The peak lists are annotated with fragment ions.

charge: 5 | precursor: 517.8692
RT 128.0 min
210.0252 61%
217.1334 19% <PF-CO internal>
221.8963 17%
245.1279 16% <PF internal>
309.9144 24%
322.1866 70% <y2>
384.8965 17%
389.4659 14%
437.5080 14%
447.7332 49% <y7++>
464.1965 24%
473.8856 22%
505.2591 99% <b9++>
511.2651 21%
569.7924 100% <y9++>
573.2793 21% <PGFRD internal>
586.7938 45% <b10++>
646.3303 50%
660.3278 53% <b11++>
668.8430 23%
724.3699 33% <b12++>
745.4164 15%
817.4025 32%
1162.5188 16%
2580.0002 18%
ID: NARGERPLDYFKPFPGFRDFR
Confidence: 0.90
Not ruled out: nothing close
Formula: C120H173N35O30 | Monoisotopic mass: 2584.3088 Da | Matched intensity: 58% | Backbone bonds with an ion: 6 of 20 | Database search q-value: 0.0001 | Stretches of unproven order: N1-D9, P13-F14, P15-D19, F20-R21

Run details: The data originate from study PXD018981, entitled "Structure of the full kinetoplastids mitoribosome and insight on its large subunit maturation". The study's record names Leishmania tarentolae and Trypanosoma cruzi cruzi. The enzyme used for digestion was trypsin. Mass spectrometer: Q Exactive.